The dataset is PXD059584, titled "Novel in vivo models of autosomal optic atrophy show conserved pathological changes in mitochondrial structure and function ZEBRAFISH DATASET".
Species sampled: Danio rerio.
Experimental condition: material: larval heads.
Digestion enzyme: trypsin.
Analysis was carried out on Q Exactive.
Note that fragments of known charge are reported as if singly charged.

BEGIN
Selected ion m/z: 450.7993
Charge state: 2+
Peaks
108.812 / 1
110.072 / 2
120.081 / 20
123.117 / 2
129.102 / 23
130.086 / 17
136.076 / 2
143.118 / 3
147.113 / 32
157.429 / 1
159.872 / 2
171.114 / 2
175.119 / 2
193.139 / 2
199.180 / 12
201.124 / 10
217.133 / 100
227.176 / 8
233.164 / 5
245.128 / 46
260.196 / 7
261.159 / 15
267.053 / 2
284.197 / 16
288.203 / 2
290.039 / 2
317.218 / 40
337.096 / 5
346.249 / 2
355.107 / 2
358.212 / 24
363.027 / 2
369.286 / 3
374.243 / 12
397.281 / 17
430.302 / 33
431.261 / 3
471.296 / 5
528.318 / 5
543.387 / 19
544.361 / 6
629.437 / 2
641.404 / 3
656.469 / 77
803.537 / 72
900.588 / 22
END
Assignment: PFLIIGLK, 0.99
Modified residues: none | Formula: C46H77N9O9 | Monoisotopic mass: 899.5844 Da | Mass error: -0.4 ppm | Backbone bonds with an ion: 7 of 7 | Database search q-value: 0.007 | Species: Danio rerio | Order not shown by the fragments: none
Assigned peaks: immonium F at 120.081; y1-H2O at 129.102; y1-NH3 at 130.086; internal IG-CO at 143.118; y1 at 147.113; internal IG at 171.114; internal LI-CO at 199.180; a2 at 217.133; internal LI at 227.176; internal FL-CO at 233.164; b2 at 245.128; y2 at 260.196; internal FL at 261.159; internal IIG at 284.197; y3 at 317.218; b3 at 358.212; internal FLI at 374.243; internal LIIG at 397.281; y4 at 430.302; b4 at 471.296; y5 at 543.387; b6 at 641.404; y6 at 656.469; y7 at 803.537; precursor at 900.588